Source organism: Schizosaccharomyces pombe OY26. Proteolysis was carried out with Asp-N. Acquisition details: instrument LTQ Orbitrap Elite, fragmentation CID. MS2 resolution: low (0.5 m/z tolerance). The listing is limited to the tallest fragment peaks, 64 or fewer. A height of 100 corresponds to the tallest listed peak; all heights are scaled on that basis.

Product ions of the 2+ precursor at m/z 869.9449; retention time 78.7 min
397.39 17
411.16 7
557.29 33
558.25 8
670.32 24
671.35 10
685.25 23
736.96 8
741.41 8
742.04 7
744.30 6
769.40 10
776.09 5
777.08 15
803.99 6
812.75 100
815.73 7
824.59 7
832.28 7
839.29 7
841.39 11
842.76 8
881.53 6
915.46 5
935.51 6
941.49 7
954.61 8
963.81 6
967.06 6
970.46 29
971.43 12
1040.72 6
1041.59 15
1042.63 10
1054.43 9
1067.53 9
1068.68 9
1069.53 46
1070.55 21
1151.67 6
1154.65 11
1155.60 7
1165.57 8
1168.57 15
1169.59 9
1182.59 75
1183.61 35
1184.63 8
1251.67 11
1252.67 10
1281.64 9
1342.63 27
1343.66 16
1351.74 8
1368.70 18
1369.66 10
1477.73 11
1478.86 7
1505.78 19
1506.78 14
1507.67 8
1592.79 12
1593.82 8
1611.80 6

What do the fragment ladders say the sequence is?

A precursor at m/z 869.9449 with charge 2+ means a neutral mass of 1737.875 Da.

y series, C-terminal residue first, counted from water plus a proton (19.018):
y ion 397.39: +378.37 = a gap, left open
y ion 557.29: +159.90 = C(+57.02)
y ion 670.32: +113.03 = L/I
y ion 769.40: +99.08 = V
y ion 1054.43: +285.03 = a gap that may be E + R, or V + W (this step gives no order)
y ion 1168.57: +114.14 = N
y ion 1281.64: +113.07 = L/I
y ion 1368.70: +87.06 = S
The whole peptide (MH+) lies 370.18 above the last y ion, matching a gap, left open

The b series goes from the N-terminus, and its starting value is a proton (1.007):
b ion 841.39: +840.38 = a gap, left open
b ion 970.46: +129.07 = E
b ion 1069.53: +99.07 = V
b ion 1182.59: +113.06 = L/I
b ion 1342.63: +160.04 = C(+57.02)
b ion 1505.78: +163.15 = Y
b ion 1592.79: +87.01 = S
MH+ less water exceeds the last b ion by 128.08, corresponding to K/Q

The complement of y 1054.43 lies 155.93 from b 841.39: R

Putting the steps together: [370.18]SLNREVLC[Carbamidomethyl]YS(K/Q). This is not a full sequence. Any L could be I.

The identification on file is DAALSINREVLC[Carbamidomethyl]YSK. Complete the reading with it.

370.18 Da is DAAL, whose residues add up to 370.185.
Peptide mass: 1737.872 Da (calculated).

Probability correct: 0.99
Marked peaks: 397.39 -> y3 +YSK, 557.29 -> y4 +C[Carbamidomethyl], 670.32 -> y5 +L, 769.40 -> y6 +V, 1054.43 -> y8 +RE, 1168.57 -> y9 +N, 1281.64 -> y10 +I, 1368.70 -> y11 +S, 741.41 -> y12++ +L, 777.08 -> y13++ +A, 812.75 -> y14++ +A, 841.39 -> b8, 970.46 -> b9 +E, 1069.53 -> b10 +V, 1182.59 -> b11 +L, 1342.63 -> b12 +C[Carbamidomethyl], 1505.78 -> b13 +Y, 1592.79 -> b14 +S, 881.53 -> y7-NH3, 1151.67 -> y9-NH3, 1351.74 -> y11-NH3, 1165.57 -> b11-NH3, 1041.59 -> a10, 1154.65 -> a11, 1477.73 -> a13, 685.25 -> b7 or y11++, 558.25 -> y4 isotope, 671.35 -> y5 isotope, 971.43 -> b9 isotope, 1070.55 -> b10 isotope, 1169.59 -> y9 isotope, 1183.61 -> b11 isotope, 1343.66 -> b12 isotope, 1369.66 -> y11 isotope, 1506.78 -> b13 isotope, 1593.82 -> b14 isotope